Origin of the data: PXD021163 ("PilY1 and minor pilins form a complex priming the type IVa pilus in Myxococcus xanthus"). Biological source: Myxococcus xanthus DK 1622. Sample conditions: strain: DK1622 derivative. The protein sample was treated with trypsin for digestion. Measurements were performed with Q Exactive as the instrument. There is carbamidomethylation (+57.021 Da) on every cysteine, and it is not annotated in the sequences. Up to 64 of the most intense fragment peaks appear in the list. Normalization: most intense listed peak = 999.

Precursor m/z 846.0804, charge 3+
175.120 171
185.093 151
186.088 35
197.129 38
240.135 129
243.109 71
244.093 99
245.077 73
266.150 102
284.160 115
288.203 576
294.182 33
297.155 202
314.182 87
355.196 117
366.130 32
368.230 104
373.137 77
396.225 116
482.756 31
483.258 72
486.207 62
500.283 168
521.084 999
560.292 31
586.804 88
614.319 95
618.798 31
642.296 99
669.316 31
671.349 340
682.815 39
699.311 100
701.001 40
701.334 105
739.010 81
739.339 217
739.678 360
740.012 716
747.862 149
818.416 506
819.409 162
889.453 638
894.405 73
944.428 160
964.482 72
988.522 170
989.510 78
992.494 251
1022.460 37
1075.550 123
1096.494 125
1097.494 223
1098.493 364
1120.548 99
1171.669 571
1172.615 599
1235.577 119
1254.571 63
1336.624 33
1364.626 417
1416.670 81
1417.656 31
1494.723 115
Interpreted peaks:
175.120,y1
288.203,y2
500.283,y4
614.319,y5
671.349,y6
818.416,y7
889.453,y8
988.522,y9
1075.550,y10
1172.615,y11
586.804,y11(2+)
1416.670,y13
186.088,b3
243.109,b4
642.296,b7
699.311,b8
992.494,b11
1120.548,b12
1235.577,b13
1364.626,b14
682.815,b14(2+)
483.258,y4-NH3
1336.624,a14
185.093,int. PS
197.129,int. PV
244.093,int. QD
245.077,int. DE
266.150,int. PSV-H2O
284.160,int. PSV
294.182,int. PPV
355.196,int. PSVA
373.137,int. QDE
Peptide call: GGAGVYHGPPVQDEPSVAFGNPDLR, almost certain, 99%
Modifications: none
Chemical formula: C112H166N32O36
Monoisotopic mass: 2535.2142 Da
Precursor error: +2.0 ppm
Share of listed intensity explained: 50%
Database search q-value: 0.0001
Precursor neutral mass: 2535.219 Da